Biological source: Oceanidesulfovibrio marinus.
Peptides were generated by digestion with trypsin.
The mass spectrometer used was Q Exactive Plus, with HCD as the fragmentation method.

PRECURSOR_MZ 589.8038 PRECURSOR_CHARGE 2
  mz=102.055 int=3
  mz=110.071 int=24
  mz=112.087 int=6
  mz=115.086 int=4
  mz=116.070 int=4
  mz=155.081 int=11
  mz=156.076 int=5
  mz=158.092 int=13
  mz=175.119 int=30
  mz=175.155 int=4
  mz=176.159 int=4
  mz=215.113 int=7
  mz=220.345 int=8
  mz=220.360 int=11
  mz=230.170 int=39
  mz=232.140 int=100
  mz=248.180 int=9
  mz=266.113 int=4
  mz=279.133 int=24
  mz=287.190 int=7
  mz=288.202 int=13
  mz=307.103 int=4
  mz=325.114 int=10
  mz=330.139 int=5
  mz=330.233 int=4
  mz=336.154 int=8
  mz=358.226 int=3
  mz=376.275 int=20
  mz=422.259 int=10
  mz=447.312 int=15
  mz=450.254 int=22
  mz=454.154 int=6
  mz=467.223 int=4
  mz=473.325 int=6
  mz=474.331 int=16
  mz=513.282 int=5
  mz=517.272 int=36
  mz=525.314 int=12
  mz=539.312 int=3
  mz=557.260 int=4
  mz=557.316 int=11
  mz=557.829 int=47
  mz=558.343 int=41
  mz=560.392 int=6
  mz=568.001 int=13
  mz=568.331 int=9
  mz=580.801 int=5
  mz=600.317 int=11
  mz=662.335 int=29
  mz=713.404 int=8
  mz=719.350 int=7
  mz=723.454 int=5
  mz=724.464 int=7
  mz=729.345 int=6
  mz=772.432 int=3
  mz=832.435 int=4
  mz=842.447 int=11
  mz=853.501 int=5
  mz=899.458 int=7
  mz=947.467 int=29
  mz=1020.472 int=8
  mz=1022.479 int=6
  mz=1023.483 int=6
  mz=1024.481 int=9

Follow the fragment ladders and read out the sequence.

Precursor record: m/z 589.8038 | charge 2+ | neutral mass 1177.593 Da.

y series, read from the C-terminus, beginning at water plus a proton (19.018):
y1 175.119: +156.101 = R
y2 232.140: +57.021 = G
y? 517.272: +285.132 = maybe E + R, or V + W; order not shown
y? 729.345: +212.073 = maybe D + P; order not shown
From the last y ion to the intact peptide (MH+): 449.26 = maybe G + Y, after taking off the terminal +229.16; order not shown

b series, reading in from the N-terminus, initial value a proton (1.007):
b1 287.190: +286.183 = G with the terminal +229.16
b2 450.254: +163.064 = Y
b4 662.335: +212.081 = maybe D + P; order not shown
b5 719.350: +57.015 = G
b6 832.435: +113.085 = L/I
b7 947.467: +115.032 = D
Interval from the last b ion to the full peptide (MH+ less H2O): 213.12 = maybe G + R, or N + V; order not shown

Combined: [TMT6plex]-GY[212.081 Da]GLDGR. These steps give only the mass of each gap. L stands for leucine or isoleucine, which have the same mass.

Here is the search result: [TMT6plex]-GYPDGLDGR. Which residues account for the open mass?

PD accounts for the 212.081 gap (calc. 212.080).
Whole peptide: calculated 1177.593 Da, measured 1177.593.

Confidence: 99%
Peaks accounted for: immonium R-NH3 at 112.087, y_1-NH3 at 158.092, y_1 at 175.119, y_2-NH3 at 215.113, tag ion at 230.170, y_2 at 232.140, b_1 at 287.190, y_3-NH3 at 330.139, a_2 at 422.259, b_2 at 450.254, y_5 at 517.272, prec-H2O 2+ at 580.801, b_4 at 662.335, b_5 at 719.350, y_7 at 729.345, b_6 at 832.435, b_7 at 947.467